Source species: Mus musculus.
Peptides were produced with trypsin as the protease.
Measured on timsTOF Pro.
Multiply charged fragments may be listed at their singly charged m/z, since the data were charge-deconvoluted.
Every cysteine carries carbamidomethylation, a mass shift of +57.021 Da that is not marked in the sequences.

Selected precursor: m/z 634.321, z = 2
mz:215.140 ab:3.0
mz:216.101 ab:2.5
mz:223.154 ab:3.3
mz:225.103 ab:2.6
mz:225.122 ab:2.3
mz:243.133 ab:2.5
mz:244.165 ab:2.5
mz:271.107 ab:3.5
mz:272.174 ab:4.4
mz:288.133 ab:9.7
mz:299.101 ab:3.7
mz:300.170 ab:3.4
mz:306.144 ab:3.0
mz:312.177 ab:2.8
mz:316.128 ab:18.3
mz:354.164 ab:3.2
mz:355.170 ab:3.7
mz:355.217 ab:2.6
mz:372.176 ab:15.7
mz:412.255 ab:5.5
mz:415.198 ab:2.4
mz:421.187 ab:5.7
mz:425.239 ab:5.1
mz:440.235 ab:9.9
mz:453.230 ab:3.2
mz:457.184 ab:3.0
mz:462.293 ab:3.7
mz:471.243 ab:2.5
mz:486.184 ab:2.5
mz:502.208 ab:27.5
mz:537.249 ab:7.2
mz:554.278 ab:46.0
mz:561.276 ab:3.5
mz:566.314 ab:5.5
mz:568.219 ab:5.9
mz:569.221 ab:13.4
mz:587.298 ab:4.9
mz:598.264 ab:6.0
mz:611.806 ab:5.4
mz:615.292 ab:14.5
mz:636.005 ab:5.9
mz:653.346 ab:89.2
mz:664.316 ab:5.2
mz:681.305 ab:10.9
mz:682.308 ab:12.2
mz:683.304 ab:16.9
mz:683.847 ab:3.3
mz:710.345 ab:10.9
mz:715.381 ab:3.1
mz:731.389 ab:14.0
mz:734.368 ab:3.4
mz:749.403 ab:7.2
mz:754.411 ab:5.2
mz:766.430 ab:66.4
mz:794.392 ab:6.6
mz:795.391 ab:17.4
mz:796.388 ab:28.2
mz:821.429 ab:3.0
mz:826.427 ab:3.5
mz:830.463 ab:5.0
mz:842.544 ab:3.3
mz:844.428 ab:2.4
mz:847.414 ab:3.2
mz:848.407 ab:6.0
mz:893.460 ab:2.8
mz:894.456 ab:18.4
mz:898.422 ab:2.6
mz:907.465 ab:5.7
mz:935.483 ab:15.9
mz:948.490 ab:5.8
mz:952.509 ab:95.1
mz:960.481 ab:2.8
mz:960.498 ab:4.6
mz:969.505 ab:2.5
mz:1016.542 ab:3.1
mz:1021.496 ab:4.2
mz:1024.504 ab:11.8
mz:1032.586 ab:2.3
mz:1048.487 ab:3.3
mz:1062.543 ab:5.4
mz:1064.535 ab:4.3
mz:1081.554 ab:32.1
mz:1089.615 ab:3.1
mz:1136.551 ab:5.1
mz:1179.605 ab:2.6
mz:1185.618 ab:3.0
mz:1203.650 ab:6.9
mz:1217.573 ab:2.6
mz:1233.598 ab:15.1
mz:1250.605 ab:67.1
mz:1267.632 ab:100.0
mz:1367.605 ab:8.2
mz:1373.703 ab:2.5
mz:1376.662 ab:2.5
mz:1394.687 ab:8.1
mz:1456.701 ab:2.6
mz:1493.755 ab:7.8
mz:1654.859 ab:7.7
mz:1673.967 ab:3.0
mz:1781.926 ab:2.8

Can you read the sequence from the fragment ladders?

For precursor m/z 634.321 and charge 2+: neutral mass 1266.627 Da.

y ladder (C-terminus first), start = water + proton (19.018):
y2 312.177: +293.159 = a gap that may be H + R (this step gives no order)
y3 440.235: +128.058 = Q
y4 554.278: +114.043 = N
y5 653.346: +99.068 = V
y6 766.430: +113.084 = L/I
y7 952.509: +186.079 = W
y8 1081.554: +129.045 = E
From the last y ion to the whole peptide (MH+): 186.08 = W

In the b series, reading runs from the N-terminus and begins at a proton (1.007):
b2 316.128: +315.121 = a gap that may be E + W (this step gives no order)
b3 502.208: +186.080 = W
b4 615.292: +113.084 = L/I

These steps get as far as WEWLVNQ[293.159], leaving the gaps open. Each L may be isoleucine.

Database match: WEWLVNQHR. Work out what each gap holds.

293.159 Da is HR, whose residues add up to 293.160.
The whole peptide comes to 1266.626 Da, against 1266.627 measured.

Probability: 99%
Annotated peaks: 1267.632 = parent, 952.509 = y7, 653.346 = y5, 766.430 = y6, 554.278 = y4, 1081.554 = y8, 502.208 = b3, 316.128 = b2, 935.483 = y7-17, 615.292 = b4, 440.235 = y3, 288.133 = a2, 749.403 = y6-17, 537.249 = y4-17, 587.298 = a4, 272.174 = internal WL-28, 1064.535 = y8-17, 300.170 = internal WL, 312.177 = y2